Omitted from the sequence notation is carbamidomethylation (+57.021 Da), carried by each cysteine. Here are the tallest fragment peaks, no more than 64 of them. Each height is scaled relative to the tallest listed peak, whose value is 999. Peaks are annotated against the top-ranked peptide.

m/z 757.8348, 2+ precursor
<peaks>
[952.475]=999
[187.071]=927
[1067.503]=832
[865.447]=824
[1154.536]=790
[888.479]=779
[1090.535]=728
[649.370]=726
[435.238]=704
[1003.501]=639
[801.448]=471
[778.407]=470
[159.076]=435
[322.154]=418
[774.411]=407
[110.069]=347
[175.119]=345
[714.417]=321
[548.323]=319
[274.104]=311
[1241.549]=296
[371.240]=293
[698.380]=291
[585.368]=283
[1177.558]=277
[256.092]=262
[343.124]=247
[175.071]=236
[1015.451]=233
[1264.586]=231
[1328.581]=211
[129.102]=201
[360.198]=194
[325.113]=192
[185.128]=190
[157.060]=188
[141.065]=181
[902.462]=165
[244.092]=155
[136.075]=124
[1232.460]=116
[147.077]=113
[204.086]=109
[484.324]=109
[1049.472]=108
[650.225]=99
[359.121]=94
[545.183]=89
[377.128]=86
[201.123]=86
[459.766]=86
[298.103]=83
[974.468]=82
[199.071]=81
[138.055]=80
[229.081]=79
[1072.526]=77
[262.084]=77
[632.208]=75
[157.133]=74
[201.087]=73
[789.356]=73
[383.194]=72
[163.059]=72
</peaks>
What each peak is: y1 +R 175.119, y2 +M[Oxidation] 322.154, y3 +I 435.238, y4 +I 548.323, y5 +T 649.370, y6 +E 778.407, y7 +S 865.447, y8 +S 952.475, y9 +D 1067.503, y10 +S 1154.536, b2 +GE 187.071, b3 +S 274.104, b7 650.225, y3-CH4SO 371.240, y4-CH4SO 484.324, y5-CH4SO 585.368, y6-CH4SO 714.417, y7-CH4SO 801.448, y8-CH4SO 888.479, y9-CH4SO 1003.501, y10-CH4SO 1090.535, b3-H2O 256.092, b4-H2O 343.124, b6-H2O 545.183, a2 159.076, internal-SS-CO 147.077, internal-SS-H2O 157.060, internal-SS 175.071, internal-SSSD 377.128
Sequence: GESSSDSSETIIM[Oxidation]R
Conf.: 0.99
Other candidates: none in contention
Modified residues: oxidation on M13
Chemical formula: C58H99N17O28S
Calculated mass: 1513.6566 Da
Mass error: -1.0 ppm
Share of listed intensity explained: 71%
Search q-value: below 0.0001
Species: Sordaria macrospora
Observed mass: 1513.655 Da
Stretches of unproven order: G1-E2
Likely co-fragmented peptide: M[Oxidation]NFSHGSYEYHQSVIDNAR/3 at m/z 757.67, with b2 262.084, y3 360.198, y7 774.411, y8 902.462, b10 1232.460

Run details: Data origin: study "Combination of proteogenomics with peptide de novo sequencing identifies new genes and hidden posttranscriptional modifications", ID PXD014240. Sample species: Sordaria macrospora. Conditions of this sample: strain: R19027 (wild type); genotype: wild type; genome: PRJNA391581; material: mycelium; time: 7 days; medium: BMM liquid medium; method: trypsin digestion, pH 8. Digested with trypsin.